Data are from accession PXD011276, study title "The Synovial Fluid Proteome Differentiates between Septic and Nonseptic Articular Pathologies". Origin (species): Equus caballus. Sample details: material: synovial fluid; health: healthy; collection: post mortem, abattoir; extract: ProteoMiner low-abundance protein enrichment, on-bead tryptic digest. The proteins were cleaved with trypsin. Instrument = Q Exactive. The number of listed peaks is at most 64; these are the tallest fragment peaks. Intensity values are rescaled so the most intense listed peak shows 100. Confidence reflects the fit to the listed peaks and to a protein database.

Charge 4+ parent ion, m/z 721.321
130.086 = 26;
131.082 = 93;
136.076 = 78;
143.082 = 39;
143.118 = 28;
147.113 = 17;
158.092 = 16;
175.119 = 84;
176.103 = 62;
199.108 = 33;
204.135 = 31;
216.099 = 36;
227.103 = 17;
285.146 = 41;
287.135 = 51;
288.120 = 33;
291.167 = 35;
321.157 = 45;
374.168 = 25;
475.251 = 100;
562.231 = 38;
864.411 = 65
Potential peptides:
#1 [Carbamidomethyl]-TQSMGLGSDGFTDSHHFGVPEYPSSGK: 0.40
#2 something else: 0.60
Interpreted peaks: 130.086 -> y1-NH3; 131.082 -> a1; 136.076 -> Y immonium; 147.113 -> y1; 199.108 -> PE-CO internal; 204.135 -> y2; 216.099 -> QS internal; 227.103 -> PE internal; 287.135 -> b2; 291.167 -> y3; 374.168 -> b3; 475.251 -> y5; 562.231 -> b5; 864.411 -> y8